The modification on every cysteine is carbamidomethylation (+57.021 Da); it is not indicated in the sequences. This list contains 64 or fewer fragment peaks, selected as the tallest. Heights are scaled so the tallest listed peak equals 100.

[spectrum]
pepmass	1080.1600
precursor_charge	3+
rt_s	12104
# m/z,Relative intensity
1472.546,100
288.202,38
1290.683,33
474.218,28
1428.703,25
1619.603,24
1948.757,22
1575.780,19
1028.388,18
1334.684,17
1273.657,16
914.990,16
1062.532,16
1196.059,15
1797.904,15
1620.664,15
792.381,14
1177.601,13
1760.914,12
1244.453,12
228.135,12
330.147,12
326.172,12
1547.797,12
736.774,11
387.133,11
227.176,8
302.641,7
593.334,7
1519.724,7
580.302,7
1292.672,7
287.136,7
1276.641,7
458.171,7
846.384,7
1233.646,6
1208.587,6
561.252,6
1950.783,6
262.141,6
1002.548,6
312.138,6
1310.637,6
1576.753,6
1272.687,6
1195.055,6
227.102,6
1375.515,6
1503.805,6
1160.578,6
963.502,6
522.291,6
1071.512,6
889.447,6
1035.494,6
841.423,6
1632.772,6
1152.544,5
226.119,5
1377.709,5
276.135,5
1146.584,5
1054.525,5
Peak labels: y2 +DK at 262.141 | y4 +PD at 474.218 | y5 +S at 561.252 | y8 +CCF at 1028.388 | y10 +TD at 1244.453 | y11 +M at 1375.515 | y12 +P at 1472.546 | y12(2+) at 736.774 | y13 +F at 1619.603 | y16 +PTM at 1948.757 | b2 +QF at 276.135 | b11 at 1177.601 | b12 +L at 1290.683 | b11-NH3 at 1160.578 | b11-H2O(2+) at 580.302 | b12-H2O at 1272.687 | b12-NH3 at 1273.657 | int(PTM-H2O) at 312.138 | int(PTM) at 330.147
Putative peptide: QFNKPLFSASGLPTMFPMTDCCFSPDDK
Probability correct: 90%
Also possible: none found
PTMs: only the fixed ones
Calculated monoisotopic mass: 3237.4280 Da
Mass error: +9.3 ppm
Intensity explained: 44%
From protein: WD repeat-containing protein 70 (WDR70, Q9NW82)
Species: Homo sapiens

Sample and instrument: The sample under study is from Homo sapiens. Recorded for this sample: strain: OVISE; material: cultured cells; genotype: ARID1A mutant with tet-inducible wild-type ARID1A; treatment: vehicle (DMSO); time: 96 h; medium: RPMI 1640 with 10% fetal calf serum. The proteins had been digested by trypsin. Precursors were fragmented using HCD.